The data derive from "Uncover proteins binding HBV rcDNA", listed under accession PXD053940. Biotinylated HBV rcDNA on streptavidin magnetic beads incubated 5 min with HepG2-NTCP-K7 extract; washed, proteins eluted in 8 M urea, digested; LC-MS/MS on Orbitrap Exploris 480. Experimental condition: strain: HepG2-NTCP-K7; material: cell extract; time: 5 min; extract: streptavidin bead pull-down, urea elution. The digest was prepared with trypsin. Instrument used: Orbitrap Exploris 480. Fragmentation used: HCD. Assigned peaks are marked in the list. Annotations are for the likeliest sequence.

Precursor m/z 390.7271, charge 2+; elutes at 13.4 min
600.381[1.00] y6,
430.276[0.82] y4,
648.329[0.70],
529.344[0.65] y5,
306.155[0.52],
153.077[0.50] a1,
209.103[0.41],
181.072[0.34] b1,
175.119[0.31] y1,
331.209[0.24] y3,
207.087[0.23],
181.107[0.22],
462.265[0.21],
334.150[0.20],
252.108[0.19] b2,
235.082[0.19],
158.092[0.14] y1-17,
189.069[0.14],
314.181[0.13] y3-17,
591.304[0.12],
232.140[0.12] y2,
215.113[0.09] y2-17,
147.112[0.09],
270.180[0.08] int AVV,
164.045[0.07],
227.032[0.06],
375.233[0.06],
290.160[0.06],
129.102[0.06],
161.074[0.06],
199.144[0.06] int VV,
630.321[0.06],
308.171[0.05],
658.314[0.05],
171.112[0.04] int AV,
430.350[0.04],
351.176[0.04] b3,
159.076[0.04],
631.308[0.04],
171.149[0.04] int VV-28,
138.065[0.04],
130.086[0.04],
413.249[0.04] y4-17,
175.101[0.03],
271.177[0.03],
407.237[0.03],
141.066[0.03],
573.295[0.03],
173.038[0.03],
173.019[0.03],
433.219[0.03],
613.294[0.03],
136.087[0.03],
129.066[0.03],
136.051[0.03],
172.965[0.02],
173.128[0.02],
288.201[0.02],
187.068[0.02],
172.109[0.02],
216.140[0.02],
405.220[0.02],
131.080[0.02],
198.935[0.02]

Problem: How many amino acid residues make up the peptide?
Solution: It contains 7 residues.

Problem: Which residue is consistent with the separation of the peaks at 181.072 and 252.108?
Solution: The residue mass of alanine (A) is 71.037, which matches the gap of 71.036.

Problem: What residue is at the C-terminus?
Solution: Arginine, i.e. R.

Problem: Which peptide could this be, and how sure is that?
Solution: (carb)-HAVVVGR, very likely, 90%

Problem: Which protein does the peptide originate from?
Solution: C-1-tetrahydrofolate synthase, cytoplasmic (MTHFD1, P11586), residues 167 to 173.

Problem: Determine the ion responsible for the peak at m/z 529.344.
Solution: The annotation at m/z 529.344 is y5, which stands for the last 5 residues (VVVGR), charge 1+.

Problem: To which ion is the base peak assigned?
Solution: The peak at m/z 600.381 belongs to y6, i.e. the last 6 residues (AVVVGR), charge 1+.

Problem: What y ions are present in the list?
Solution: y1, y2, y3, y4, y5 and y6.